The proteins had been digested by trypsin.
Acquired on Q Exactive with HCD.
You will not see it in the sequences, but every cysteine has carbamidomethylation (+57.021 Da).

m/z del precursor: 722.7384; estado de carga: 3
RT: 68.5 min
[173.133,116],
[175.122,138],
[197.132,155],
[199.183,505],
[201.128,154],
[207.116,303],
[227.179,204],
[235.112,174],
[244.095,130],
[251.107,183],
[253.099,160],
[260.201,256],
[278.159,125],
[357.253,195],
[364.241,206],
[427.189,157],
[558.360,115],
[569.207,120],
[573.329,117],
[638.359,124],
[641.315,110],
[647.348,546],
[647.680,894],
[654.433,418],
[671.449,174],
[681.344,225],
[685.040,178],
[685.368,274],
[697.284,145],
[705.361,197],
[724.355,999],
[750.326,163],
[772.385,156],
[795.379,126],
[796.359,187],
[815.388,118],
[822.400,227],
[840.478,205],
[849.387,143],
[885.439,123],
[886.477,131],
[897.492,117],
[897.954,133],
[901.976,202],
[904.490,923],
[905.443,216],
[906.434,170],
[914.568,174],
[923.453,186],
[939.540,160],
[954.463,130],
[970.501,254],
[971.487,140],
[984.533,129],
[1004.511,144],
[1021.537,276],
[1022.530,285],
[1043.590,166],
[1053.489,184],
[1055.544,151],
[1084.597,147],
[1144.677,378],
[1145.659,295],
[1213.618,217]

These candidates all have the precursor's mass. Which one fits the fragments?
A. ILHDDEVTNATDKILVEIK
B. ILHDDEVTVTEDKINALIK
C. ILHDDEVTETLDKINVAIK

(B)

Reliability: firm, 99%
Ions assigned:
* 199.183 = a2
* 654.433 = y6-NH3
* 1144.677 = y10
* 1022.530 = b9
* 260.201 = y2
* 970.501 = y17++
* 822.400 = b7
* 905.443 = b8-H2O
* 364.241 = b3
* 227.179 = b2
* 901.976 = y16++
* 923.453 = b8
* 685.040 = y18+++
* 671.449 = y6
* 914.568 = y8
* 1043.590 = y9
* 1004.511 = b9-H2O
* 558.360 = y5